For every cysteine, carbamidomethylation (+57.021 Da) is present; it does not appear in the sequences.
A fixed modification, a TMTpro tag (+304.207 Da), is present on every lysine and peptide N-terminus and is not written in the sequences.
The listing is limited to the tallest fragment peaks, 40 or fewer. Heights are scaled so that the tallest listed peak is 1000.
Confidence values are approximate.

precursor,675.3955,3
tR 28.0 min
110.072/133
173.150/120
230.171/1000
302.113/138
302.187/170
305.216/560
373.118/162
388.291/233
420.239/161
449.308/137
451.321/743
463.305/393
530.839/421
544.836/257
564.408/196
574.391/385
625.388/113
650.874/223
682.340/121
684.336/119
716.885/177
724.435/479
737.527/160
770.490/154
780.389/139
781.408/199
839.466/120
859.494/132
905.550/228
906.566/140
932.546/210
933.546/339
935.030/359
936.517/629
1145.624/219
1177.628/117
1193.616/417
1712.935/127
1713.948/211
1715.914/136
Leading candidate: KTSYPDCIK, 99%
Modifications: only the fixed ones; Matched intensity: 39%; Backbone bonds with an ion: 7 of 8
Annotation:
305.216  tag ion
373.118  internal PDC
420.239  y4 2+
451.321  y1
463.305  b3 2+
544.836  b4 2+
564.408  y2
650.874  b6 2+
724.435  y3
737.527  b1
839.466  y4
936.517  y5

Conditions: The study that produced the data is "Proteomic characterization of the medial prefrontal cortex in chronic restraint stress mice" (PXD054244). Species sampled: Mus musculus. Sample conditions: material: medial prefrontal cortex. Protease: trypsin. The instrument used was Orbitrap Fusion Lumos.